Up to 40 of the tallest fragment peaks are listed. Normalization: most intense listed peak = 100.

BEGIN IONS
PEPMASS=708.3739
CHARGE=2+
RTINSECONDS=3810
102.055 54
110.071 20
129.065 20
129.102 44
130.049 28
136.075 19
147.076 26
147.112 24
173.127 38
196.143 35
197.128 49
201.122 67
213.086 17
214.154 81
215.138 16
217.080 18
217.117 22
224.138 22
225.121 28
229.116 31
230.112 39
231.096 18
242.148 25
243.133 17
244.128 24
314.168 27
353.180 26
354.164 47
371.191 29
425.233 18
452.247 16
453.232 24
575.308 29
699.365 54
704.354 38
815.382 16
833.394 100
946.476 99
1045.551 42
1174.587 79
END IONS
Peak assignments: 833.394 y8+, 946.476 y9+, 214.154 a2+, 1174.587 y11+, 201.122 y2-NH3+, 699.365 precursor-H2O++, 102.055 imm. E, 354.164 b3-NH3+, 129.102 y1-H2O+, 1045.551 y10+, 704.354 y7+, 229.116 int(EV), 575.308 y6+, 371.191 b3+, 225.121 b2-NH3+, 353.180 b3-H2O+, 242.148 b2+, 147.112 y1+, 453.232 b4-NH3+, 224.138 b2-H2O+, 243.133 int(IE), 215.138 int(IE-CO), 815.382 y8-H2O+, 452.247 b4-H2O+
Possible peptides:
* QIEVIEEAANTAK (confident)
Formula: C60H102N16O23
Share of listed intensity explained: 71%
Cleavages seen: 7 of 12
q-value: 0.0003
From protein: DUF1657 domain-containing protein (GXM18_18395, A0ABX6JAW9)
Species: Blautia producta
Neutral mass: 1414.733 Da
Residues the ladder does not order: Q1-I2, A8-A12

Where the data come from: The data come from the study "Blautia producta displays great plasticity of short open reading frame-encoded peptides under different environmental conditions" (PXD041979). In terms of species, the sample is from Blautia producta ATCC 27340 = DSM 2950. The sample: strain: DSM 2950; genome: CP039126; material: cells; time: exponential phase; medium: YCFA; extract: low-molecular-weight fraction, basic depletion (ACN/TEAB). Digestion of the proteins employed trypsin. Frag. method: HCD.